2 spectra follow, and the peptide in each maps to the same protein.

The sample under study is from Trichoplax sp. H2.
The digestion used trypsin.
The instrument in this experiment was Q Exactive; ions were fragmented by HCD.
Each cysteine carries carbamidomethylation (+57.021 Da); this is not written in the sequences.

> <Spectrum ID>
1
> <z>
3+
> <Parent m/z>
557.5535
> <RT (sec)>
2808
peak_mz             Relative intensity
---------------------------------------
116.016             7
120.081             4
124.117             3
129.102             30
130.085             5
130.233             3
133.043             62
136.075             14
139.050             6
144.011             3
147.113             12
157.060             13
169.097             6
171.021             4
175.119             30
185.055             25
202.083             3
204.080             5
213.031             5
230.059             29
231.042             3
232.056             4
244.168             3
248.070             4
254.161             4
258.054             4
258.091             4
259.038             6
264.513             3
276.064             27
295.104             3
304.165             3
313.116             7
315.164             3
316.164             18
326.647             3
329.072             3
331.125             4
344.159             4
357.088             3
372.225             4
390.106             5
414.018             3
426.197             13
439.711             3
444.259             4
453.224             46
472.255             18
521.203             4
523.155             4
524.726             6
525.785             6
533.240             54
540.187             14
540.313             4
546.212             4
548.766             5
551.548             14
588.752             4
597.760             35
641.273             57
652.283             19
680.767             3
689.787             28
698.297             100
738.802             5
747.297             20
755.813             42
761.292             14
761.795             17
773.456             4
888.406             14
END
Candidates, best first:
1) CDNSECPRPGCYR: 99%
Peak annotations: 133.043 (a1), 136.075 (imm. Y), 175.119 (y1), 202.083 (int(NS)), 248.070 (a2), 254.161 (int(PR)), 258.054 (b2-H2O), 258.091 (int(CP)), 276.064 (b2), 313.116 (int(NSE-H2O)), 326.647 (y5^2), 331.125 (int(NSE)), 390.106 (b3), 453.224 (y7^2), 524.726 (y8-NH3^2), 533.240 (y8^2), 551.548 (p-H2O^3), 588.752 (y9-H2O^2), 597.760 (y9^2), 641.273 (y10^2), 652.283 (y5), 689.787 (y11-NH3^2), 698.297 (y11^2), 747.297 (y12-NH3^2), 755.813 (y12^2), 888.406 (y7-NH3)

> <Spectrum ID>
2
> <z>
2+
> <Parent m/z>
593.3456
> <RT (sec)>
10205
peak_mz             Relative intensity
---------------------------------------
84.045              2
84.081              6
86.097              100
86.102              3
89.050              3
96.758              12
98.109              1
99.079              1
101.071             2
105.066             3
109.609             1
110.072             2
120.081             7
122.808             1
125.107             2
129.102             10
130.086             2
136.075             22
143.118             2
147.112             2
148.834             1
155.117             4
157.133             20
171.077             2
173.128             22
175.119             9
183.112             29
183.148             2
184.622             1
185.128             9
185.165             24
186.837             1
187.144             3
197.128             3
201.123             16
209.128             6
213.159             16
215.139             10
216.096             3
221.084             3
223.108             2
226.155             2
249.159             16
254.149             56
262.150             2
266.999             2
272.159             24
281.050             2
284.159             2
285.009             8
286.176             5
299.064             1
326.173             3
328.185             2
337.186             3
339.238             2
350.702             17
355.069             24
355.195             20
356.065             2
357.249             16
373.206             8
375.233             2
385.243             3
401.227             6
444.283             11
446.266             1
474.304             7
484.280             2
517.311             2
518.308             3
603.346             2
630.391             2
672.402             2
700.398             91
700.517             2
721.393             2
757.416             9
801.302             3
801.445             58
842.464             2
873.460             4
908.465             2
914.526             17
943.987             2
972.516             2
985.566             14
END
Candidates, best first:
1) LSAITPEVISR: 99%
Peak annotations: 84.045 (imm. E-H2O), 86.097 (imm. L/I), 157.133 (int(AI-CO)), 173.128 (a2), 175.119 (y1), 183.112 (b2-H2O), 185.128 (int(AI)), 185.165 (int(VI-CO)), 187.144 (int(IT-CO)), 197.128 (int(IT-H2O)), 201.123 (b2), 213.159 (int(VI)), 215.139 (int(IT)), 254.149 (b3-H2O), 262.150 (y2), 272.159 (b3), 286.176 (int(AIT)), 326.173 (int(PEV)), 350.702 (y6^2), 357.249 (a4), 373.206 (int(SAIT)), 375.233 (y3), 385.243 (b4), 401.227 (y7^2), 474.304 (y4), 484.280 (y9-H2O^2), 603.346 (y5), 700.398 (y6), 801.445 (y7), 914.526 (y8), 985.566 (y9)

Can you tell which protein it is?
protein-synthesizing GTPase (TRIADDRAFT_37737, B3RYA1, Trichoplax adhaerens).

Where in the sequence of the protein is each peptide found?
LSAITPEVISR (37-47), CDNSECPRPGCYR (100-112).

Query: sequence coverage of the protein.
Coverage 5% (24/487 residues).